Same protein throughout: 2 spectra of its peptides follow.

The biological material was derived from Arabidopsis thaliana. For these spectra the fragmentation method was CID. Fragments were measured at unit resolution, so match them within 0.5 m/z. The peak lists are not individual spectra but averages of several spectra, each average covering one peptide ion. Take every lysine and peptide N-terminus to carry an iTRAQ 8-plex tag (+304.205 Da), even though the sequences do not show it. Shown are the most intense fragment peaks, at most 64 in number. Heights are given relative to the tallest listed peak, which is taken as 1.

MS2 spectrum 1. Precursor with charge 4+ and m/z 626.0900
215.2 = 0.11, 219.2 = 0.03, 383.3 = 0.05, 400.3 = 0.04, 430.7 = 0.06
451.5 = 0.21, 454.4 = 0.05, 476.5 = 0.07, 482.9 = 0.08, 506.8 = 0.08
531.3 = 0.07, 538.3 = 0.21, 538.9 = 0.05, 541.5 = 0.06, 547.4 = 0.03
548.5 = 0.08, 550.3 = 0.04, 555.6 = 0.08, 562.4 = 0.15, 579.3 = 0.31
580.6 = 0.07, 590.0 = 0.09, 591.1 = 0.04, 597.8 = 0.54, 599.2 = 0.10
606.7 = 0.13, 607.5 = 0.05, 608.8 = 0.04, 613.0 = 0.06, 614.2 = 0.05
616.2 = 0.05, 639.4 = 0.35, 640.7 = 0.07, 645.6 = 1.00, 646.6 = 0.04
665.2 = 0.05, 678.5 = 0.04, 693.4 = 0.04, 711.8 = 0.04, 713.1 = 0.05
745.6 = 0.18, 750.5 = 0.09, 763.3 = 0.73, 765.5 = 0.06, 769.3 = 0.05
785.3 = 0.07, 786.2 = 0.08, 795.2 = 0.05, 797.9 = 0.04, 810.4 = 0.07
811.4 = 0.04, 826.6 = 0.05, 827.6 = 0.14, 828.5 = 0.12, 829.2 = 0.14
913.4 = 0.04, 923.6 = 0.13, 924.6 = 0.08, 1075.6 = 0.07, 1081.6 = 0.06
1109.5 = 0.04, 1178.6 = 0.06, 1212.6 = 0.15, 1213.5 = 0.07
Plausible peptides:
#1 DQSDYVSIPVEGPYKPV (confident, 99%)
Fragment assignments: 215.2 [y2] | 531.3 [b2-NH3] | 547.4 [y7(2+)] | 548.5 [b2] | 597.8 [b8-H2O(2+)] | 606.7 [b8(2+)] | 645.6 [y9(2+)] | 745.6 [y11(2+)] | 750.5 [b4] | 795.2 [y12(2+)] | 913.4 [b5] | 1081.6 [b7-H2O] | 1212.6 [b8] | 1213.5 [b8 13C]

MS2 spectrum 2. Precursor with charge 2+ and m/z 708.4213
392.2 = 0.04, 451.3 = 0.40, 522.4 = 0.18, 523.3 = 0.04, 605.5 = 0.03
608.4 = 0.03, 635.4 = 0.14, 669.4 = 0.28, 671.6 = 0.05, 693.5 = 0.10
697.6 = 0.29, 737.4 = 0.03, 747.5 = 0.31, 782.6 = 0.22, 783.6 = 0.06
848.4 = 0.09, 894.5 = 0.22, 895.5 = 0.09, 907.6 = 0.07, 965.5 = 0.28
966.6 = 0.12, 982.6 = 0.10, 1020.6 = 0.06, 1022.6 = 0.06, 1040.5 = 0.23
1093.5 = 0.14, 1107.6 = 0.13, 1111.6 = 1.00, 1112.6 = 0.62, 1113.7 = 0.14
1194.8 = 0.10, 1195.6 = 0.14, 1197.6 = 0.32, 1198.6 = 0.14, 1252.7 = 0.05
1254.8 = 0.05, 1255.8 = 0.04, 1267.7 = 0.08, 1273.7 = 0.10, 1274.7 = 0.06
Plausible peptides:
#1 AEEIFAK (confident, 98%)
Fragment assignments: 392.2 [y4(2+)] | 451.3 [y1] | 522.4 [y2] | 523.3 [y2 13C] | 669.4 [y3] | 747.5 [b4] | 782.6 [y4] | 783.6 [y4 13C] | 894.5 [b5] | 895.5 [b5 13C] | 965.5 [b6] | 966.6 [b6 13C] | 1022.6 [y6-H2O] | 1040.5 [y6]

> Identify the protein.
Adenosylhomocysteinase 2 (SAHH2, Q9LK36).

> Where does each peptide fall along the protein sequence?
AEEIFAK (153-159), DQSDYVSIPVEGPYKPV (465-481).

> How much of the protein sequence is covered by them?
24 of 485 residues, which is 5%.